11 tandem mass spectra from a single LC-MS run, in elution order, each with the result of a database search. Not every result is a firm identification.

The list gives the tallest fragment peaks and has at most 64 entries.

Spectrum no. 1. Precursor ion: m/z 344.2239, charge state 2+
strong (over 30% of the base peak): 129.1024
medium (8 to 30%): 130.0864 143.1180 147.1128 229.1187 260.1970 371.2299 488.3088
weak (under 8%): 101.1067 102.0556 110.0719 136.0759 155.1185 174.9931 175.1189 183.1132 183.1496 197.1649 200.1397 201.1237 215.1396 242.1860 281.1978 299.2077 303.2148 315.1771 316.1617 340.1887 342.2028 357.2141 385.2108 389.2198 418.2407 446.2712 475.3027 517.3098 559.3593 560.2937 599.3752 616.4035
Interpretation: TVGGILK
Reliability: 0.55
Marked peaks:
- K immonium, 101.1067
- y1-18, 129.1024
- y1-17, 130.0864
- y1, 147.1128
- b2-18, 183.1132
- b2, 201.1237
- y2-18, 242.1860
- y2, 260.1970

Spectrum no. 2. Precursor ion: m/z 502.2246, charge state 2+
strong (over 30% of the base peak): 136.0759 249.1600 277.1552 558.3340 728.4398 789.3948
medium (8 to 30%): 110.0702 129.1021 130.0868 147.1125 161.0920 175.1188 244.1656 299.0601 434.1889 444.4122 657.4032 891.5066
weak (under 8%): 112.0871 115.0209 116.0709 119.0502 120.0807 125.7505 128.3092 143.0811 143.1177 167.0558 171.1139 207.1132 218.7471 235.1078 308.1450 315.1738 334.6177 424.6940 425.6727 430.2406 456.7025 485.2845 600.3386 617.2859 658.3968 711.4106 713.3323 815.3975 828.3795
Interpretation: no peptide assigned

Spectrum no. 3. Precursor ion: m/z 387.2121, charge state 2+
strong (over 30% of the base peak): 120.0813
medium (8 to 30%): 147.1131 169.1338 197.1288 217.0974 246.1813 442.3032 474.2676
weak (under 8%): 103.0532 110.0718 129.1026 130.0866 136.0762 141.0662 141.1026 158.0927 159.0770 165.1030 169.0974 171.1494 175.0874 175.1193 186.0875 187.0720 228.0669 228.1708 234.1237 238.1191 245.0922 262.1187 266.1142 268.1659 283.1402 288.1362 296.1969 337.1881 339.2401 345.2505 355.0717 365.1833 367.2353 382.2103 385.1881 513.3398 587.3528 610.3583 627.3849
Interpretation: DAIGIER
Reliability: 0.35
Marked peaks:
- y1-17, 158.0927
- a2, 159.0770
- y1, 175.1193
- b2, 187.0720
- y4, 474.2676
- y5, 587.3528
Probably co-isolated: FNAPVVK (2+), giving y1 147.1131, y2 246.1813, b2 262.1187, y3 345.2505, y4 442.3032, y5 513.3398, y6 627.3849

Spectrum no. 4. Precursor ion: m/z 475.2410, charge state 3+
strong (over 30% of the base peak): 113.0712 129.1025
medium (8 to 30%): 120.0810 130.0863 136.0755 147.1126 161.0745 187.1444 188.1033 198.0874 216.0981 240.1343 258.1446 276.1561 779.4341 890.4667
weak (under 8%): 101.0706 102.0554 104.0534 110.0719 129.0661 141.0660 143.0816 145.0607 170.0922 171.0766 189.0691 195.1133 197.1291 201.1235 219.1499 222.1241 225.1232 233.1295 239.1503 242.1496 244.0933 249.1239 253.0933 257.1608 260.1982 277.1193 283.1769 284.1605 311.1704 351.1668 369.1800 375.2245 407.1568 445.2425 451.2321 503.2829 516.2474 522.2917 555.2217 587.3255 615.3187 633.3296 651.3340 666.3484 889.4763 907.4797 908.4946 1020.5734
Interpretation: unidentified
Several fragments fit a peptide of similar m/z: GMNTIQKEFVEK (3+), giving y1 147.1126, b2 189.0691, y2 276.1561, y3 375.2245, y4 522.2917, y5 651.3340, y6 779.4341, y8 1020.5734

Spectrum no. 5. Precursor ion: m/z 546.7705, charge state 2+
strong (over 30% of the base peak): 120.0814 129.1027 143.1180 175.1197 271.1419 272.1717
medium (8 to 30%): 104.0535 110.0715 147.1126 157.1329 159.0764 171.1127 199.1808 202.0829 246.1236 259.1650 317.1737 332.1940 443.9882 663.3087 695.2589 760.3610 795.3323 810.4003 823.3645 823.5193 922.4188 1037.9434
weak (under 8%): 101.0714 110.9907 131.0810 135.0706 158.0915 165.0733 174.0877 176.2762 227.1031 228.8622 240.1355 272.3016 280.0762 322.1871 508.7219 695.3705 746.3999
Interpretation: none found

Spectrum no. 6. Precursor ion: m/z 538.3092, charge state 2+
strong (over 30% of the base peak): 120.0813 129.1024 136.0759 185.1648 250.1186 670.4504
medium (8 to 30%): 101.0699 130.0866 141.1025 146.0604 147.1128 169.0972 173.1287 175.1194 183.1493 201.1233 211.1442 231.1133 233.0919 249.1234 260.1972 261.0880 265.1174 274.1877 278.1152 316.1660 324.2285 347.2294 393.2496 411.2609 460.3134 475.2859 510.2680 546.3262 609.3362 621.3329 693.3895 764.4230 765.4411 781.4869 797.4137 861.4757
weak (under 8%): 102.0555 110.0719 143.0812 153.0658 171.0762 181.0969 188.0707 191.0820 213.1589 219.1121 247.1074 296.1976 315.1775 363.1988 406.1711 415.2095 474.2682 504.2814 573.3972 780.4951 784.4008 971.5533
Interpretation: NYQPILSIK
Reliability: 0.90
Mods: none
Marked peaks:
- Q immonium, 101.0699
- y1-18, 129.1024
- y1-17, 130.0866
- Y immonium, 136.0759
- y1, 147.1128
- a2, 250.1186
- y2, 260.1972
- b2-17, 261.0880
- b2, 278.1152
- PIL internal, 324.2285
- y3, 347.2294
- b3, 406.1711
- PILS internal, 411.2609
- y4, 460.3134
- y5, 573.3972
- y6, 670.4504
- y7-18, 780.4951
- y7-17, 781.4869
Probably co-isolated: EFSTVFSTR (2+), giving y1 175.1194, y3 363.1988, y4 510.2680, y5 609.3362, y7 797.4137

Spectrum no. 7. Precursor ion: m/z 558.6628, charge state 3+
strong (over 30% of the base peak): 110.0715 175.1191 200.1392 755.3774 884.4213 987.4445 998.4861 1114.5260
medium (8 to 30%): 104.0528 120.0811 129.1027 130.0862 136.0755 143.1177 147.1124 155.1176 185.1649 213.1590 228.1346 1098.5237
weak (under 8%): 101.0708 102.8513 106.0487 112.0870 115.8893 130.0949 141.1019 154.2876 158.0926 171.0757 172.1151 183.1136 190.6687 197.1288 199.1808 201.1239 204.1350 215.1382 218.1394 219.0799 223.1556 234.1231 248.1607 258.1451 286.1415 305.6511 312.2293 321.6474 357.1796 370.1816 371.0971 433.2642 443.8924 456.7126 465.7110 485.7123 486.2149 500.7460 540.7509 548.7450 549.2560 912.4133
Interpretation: no reliable match

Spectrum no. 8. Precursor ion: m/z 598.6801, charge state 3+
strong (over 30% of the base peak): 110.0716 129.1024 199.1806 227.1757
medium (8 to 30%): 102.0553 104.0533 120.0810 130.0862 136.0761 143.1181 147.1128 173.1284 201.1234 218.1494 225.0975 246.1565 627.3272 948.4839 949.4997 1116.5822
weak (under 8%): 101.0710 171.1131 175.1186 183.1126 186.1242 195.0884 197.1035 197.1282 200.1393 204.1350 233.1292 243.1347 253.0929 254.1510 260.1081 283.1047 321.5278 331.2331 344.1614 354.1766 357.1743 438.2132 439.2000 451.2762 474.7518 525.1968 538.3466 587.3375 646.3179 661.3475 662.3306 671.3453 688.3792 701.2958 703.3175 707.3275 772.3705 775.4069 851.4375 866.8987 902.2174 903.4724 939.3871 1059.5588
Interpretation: no reliable match

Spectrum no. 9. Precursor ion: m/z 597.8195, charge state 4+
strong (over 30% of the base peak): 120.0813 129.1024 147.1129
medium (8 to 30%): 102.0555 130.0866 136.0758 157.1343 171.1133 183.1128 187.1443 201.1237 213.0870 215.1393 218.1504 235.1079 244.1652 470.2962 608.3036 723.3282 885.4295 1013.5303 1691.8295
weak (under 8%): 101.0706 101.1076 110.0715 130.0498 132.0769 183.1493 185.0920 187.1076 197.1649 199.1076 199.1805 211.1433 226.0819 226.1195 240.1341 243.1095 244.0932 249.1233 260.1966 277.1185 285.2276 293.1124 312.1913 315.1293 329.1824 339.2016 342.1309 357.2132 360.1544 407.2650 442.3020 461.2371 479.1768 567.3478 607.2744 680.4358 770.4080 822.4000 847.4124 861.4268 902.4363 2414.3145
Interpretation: not identified

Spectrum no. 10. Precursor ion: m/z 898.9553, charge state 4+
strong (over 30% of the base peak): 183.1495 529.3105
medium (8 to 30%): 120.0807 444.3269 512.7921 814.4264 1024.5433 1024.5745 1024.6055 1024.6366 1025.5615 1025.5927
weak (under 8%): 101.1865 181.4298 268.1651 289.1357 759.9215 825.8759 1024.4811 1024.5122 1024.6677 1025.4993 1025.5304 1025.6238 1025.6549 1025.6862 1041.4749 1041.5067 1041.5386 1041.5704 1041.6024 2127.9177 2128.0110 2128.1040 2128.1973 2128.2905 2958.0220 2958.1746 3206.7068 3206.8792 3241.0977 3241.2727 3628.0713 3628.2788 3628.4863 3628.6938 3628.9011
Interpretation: no confident match

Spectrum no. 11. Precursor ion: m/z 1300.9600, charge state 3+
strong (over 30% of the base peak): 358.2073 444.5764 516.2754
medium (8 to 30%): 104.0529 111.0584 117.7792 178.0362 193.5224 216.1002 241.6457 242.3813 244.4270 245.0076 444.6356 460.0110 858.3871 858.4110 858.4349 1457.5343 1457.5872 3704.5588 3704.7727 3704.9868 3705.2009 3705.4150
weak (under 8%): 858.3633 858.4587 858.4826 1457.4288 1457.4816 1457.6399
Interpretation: no reliable match

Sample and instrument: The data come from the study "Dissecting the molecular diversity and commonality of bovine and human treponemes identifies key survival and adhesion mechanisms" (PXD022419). Conditions of this sample: material: cell pellet. The enzyme used for digestion was trypsin. Measurements were performed with Q Exactive as the instrument.